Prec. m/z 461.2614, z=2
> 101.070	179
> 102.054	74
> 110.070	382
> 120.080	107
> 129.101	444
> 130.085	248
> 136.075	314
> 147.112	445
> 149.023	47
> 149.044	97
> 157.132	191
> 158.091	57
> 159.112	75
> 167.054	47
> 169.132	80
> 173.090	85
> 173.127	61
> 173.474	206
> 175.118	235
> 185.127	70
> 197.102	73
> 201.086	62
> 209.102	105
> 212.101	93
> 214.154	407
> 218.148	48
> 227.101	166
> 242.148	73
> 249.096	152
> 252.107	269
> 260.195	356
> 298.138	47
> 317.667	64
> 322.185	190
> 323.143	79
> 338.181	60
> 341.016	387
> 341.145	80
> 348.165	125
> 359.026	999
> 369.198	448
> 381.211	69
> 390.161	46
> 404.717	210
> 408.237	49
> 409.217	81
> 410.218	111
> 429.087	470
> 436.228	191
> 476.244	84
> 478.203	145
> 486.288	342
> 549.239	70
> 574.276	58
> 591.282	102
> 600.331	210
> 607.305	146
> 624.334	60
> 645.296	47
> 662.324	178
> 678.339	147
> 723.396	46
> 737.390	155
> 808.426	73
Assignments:
- E immonium, 102.054
- H immonium, 110.070
- y1-H2O, 129.101
- y1-NH3, 130.085
- y1, 147.112
- a2, 157.132
- b2, 185.127
- y2, 260.195
- b3, 322.185
- int. AHN, 323.143
- int. NPE, 341.145
- y6^2, 369.198
- y7^2, 404.717
- b4, 436.228
- int. HNPE, 478.203
- y4, 486.288
- y5, 600.331
- b6-NH3, 645.296
- b6, 662.324
- y6, 737.390
- y7, 808.426
Leading candidate: LAHNPEIK (99%)
Modifications: none
Calculated monoisotopic mass: 920.5080 Da
Mass error: +0.3 ppm
Explained intensity: 42%
Bonds covered: 6 of 7
Peptide ends: one end was not made by the enzyme
Order not shown by the fragments: P5-E6

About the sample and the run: The sample was prepared from Labeo rohita. The sample: material: intestine tissue; treatment: vehicle (PBS injection); time: 48 hours post infection. Proteins were cut into peptides with trypsin. Mass spectrometer: Orbitrap Fusion. Fragmentation method: HCD.